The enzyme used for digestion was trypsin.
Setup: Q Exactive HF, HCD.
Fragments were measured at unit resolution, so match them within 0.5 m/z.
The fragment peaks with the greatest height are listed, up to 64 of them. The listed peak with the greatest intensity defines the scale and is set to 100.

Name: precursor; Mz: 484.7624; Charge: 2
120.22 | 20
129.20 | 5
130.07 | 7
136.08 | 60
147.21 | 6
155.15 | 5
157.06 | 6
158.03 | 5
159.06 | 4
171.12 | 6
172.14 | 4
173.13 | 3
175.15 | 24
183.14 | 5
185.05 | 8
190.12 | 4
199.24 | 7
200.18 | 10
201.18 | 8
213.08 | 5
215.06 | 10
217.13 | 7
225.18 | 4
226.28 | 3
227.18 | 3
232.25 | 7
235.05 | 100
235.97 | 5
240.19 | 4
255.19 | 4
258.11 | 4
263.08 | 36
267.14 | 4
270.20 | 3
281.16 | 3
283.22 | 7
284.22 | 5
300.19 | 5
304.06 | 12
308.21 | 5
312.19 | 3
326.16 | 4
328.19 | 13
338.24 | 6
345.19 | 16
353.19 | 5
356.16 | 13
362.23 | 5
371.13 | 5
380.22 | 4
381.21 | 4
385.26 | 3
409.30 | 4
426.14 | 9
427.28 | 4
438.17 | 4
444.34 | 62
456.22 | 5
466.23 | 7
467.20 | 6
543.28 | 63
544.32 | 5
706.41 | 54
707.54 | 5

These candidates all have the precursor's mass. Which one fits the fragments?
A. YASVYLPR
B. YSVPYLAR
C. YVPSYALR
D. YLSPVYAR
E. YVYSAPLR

YVYSAPLR (E).

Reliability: 99%
Fragment annotation:
ion	m/z
a2	235.05
y5	543.28
y6	706.41
b2	263.08
y1	175.15
b3	426.14
y1-H2O	157.06
y4	456.22
y5 13C	544.32
y6 13C	707.54
y3	385.26
y2-H2O	270.20